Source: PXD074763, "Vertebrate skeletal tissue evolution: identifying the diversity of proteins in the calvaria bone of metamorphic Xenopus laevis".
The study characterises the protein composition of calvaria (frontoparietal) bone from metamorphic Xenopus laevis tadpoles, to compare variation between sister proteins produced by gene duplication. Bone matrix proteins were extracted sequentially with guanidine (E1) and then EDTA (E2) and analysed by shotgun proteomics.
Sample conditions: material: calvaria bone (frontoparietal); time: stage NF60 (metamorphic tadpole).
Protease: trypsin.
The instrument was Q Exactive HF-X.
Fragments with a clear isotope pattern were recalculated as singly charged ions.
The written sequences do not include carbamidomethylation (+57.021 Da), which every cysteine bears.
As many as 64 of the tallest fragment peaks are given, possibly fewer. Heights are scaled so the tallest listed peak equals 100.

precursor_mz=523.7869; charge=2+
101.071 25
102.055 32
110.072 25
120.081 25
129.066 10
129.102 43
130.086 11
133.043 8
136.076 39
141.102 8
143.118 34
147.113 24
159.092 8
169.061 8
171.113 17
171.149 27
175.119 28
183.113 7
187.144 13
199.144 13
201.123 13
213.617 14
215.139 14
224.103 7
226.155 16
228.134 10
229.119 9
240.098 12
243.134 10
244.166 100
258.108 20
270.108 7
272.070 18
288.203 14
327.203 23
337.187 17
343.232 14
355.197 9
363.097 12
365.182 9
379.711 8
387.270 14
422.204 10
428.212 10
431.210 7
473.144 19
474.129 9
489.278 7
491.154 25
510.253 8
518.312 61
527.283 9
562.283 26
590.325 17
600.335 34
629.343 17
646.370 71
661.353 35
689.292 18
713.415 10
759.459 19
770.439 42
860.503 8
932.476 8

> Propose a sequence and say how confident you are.
EGTLQMVIR (confidence 0.99)

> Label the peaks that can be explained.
{"Imm-Q": 101.07, "a1": 102.06, "b2-18": 169.06, "y1": 175.12, "b3-18": 270.11, "y2": 288.20, "y3": 387.27, "y4": 518.31, "y5-17": 629.34, "y5": 646.37, "y6": 759.46, "y7": 860.50}

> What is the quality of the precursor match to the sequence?
By calculation the m/z is 523.7868, which means an error of +0.2 ppm.